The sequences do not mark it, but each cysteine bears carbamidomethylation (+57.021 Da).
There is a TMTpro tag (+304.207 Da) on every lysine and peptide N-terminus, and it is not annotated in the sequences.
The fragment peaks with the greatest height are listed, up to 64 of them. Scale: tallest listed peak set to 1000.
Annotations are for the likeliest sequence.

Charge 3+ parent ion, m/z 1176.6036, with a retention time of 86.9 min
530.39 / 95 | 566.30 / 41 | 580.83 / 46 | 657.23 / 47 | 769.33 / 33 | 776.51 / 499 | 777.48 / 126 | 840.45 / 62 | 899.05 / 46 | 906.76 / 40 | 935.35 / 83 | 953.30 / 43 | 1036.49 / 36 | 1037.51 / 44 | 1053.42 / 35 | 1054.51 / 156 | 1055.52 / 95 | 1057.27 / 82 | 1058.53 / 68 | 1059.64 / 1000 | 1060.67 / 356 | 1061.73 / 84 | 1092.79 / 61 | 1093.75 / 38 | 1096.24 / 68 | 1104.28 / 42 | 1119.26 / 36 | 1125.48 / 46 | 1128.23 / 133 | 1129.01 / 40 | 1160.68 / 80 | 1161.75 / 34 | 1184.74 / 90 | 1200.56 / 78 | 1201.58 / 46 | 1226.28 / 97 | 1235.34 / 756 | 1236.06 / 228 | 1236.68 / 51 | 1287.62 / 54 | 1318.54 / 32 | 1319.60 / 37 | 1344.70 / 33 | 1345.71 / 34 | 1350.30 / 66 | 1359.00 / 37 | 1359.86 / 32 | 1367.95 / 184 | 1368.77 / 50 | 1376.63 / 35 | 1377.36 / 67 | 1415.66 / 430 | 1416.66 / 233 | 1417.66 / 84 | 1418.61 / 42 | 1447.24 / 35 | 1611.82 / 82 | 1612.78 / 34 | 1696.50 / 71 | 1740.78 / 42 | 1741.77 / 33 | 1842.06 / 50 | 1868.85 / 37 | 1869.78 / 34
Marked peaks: 566.30 is y2 +N[Deamidated]K, 776.51 is y4 +PI, 1059.64 is y7 +PSV, 530.39 is y7^2, 1160.68 is y8 +T, 580.83 is y8^2, 1057.27 is y18^2, 1053.42 is b6, 1200.56 is b7 +F, 1287.62 is b8 +S, 1415.66 is b10 +GA, 1611.82 is b12 +PV, 1740.78 is b13 +E, 1868.85 is b15 +GA, 935.35 is b15^2, 1128.23 is b19^2, 1184.74 is b20^2 +L, 1235.34 is b21^2 +T, 1376.63 is b24^2 +PSV, 1226.28 is b21-H2O^2, 1367.95 is b24-H2O^2, 777.48 is y4+i, 1060.67 is y7+i, 1161.75 is y8+i, 1201.58 is b7+i, 1416.66 is b10+i, 1612.78 is b12+i, 1741.77 is b13+i, 1869.78 is b15+i
Top candidate: VEFDEEFSGAPVEGAGEEALTPSVPIN[Deamidated]K
Reliability: very likely, 90%
Runners-up: none in contention
Mods: deamidation on N27
Molecular formula: C145[13C]14H245N31[15N]4O54
Mass error: +1.1 ppm
Intensity explained: 71%
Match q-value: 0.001
Source protein: DNA topoisomerase 2-beta (TOP2B, Q02880)
Organism: Homo sapiens
Order taken from the database: V1-E6, G9-A10, P11-V12, G14-A15, G16-A19, P22-V24, P25-I26, N27-K28

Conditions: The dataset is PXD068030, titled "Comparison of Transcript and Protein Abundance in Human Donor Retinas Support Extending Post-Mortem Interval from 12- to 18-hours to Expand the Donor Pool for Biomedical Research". Species sampled: Homo sapiens. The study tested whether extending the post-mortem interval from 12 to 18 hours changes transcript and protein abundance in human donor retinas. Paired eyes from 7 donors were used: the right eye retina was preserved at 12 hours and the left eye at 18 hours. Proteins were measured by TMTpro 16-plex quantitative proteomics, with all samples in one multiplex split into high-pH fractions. The sample: material: retina (macular punch inferior to fovea); mixed in multiplex: post-mortem interval 12 h and 18 h, 7 donors; fraction: high pH fraction 20% acetonitrile. The peptides result from digestion with trypsin. MS/MS on Orbitrap Eclipse, fragmentation by CID. MS2 resolution: low (0.5 m/z tolerance).